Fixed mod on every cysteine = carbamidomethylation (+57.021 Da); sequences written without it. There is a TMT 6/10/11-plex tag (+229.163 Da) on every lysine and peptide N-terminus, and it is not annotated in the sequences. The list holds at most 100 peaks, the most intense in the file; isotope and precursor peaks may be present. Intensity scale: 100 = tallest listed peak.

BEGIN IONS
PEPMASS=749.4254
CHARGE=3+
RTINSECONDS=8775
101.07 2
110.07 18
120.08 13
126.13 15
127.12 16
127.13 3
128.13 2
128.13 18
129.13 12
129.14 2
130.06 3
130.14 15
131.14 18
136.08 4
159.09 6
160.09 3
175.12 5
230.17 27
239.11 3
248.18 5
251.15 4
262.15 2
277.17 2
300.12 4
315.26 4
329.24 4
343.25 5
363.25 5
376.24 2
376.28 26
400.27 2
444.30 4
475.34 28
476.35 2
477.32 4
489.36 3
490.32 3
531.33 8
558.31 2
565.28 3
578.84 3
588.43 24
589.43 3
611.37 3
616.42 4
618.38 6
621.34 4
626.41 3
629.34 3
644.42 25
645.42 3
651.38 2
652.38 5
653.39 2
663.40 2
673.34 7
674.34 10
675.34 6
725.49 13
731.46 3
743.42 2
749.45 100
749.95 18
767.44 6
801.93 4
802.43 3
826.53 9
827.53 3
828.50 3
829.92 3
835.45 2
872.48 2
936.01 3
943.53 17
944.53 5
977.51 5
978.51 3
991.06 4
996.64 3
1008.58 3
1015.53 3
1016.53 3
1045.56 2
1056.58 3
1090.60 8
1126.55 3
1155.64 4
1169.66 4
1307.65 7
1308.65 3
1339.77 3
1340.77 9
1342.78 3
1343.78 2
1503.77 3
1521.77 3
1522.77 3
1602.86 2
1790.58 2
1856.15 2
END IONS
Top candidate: LTSLPSDFCGLTHLVK
Confidence: secure
Other contenders: nothing close
Mods: only the fixed ones
Molecular formula: C96[13C]8H170N22[15N]2O28S
Calculated mass: 2245.2546 Da
Share of listed intensity explained: 57%
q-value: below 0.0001
Protein: Leucine rich repeat containing 59 (LRRC59, A0ABI8ADK7)
Location: 51-66
Species: Felis catus
Neutral mass: 2245.254 Da
Interpreted peaks:
  376.28 y1
  475.34 y2
  588.43 y3
  725.49 y4
  363.25 y4²⁺
  826.53 y5
  996.64 y7
  578.84 y8²⁺
  801.93 y12²⁺
  343.25 b1
  444.30 b2
  531.33 b3
  644.42 b4
  828.50 b6
  943.53 b7
  1090.60 b8
  1307.65 b10
  1521.77 b12
  829.92 b13²⁺
  626.41 b4-H2O
  1503.77 b12-H2O
  315.26 a1
  616.42 a4
  743.42 p-H2O³⁺
  239.11 internal-TH
  251.15 internal-HL
  300.12 internal-PSD
  110.07 immonium H
  120.08 immonium F
  230.17 whole tag
  126.13 tag reporter
  127.12 tag reporter
  127.13 tag reporter
  128.13 tag reporter
  128.13 tag reporter
  129.13 tag reporter
  129.14 tag reporter
  130.14 tag reporter
  131.14 tag reporter
  476.35 y2 iso1
  589.43 y3 iso1
  645.42 b4 iso1
  802.43 y12²⁺ iso1
  944.53 b7 iso1
  1308.65 b10 iso1
  1522.77 b12 iso1

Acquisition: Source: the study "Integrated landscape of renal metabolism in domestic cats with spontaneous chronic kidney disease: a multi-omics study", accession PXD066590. The sample under study is from Felis catus. Experimental condition: material: kidney cortex. Proteins were proteolysed with trypsin. Mass spectrometer used: Orbitrap Fusion Lumos.